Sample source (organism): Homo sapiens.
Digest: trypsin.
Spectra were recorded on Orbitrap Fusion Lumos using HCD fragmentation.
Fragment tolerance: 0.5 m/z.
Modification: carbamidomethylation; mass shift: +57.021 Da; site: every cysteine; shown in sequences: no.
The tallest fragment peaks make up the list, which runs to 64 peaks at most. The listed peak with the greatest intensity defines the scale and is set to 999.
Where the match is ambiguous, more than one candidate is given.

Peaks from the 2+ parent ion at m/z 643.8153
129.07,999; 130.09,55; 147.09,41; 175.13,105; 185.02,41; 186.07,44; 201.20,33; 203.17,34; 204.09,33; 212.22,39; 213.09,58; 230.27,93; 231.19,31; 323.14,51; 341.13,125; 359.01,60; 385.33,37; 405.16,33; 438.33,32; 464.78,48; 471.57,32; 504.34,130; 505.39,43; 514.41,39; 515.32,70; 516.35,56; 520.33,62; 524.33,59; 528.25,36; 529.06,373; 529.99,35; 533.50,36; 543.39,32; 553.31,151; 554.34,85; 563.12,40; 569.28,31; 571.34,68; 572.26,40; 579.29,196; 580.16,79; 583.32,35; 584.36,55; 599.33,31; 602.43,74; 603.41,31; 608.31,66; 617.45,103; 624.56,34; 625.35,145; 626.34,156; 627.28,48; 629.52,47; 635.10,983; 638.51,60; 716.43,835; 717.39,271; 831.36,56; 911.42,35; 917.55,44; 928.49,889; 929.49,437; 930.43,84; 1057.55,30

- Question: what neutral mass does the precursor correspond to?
  In daltons, 1285.616, from (m/z − 1.00728) × 2.

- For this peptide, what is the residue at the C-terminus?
  K (lysine).

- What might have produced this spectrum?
  1. IVQYDPPDDPK, probability 85%

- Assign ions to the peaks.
  y1-H2O 129.07, y1 147.09, b3 341.13, b4 504.34, b4 13C 505.39, y9-H2O^2 529.06, y5-H2O 553.31, y5 571.34, parent-H2O^2 635.10, b6 716.43, b6 13C 717.39, b8-NH3 911.42, b8 928.49, b8 13C 929.49, y9-NH3 1057.55

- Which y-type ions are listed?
  y1 and y5.

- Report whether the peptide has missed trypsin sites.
  The peptide contains none.

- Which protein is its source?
  ATP-dependent RNA helicase DDX18 (DDX18, Q9NVP1), residues 497 to 507.

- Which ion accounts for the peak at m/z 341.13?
  m/z 341.13, ion b3, the first 3 residues (IVQ), charge 1+.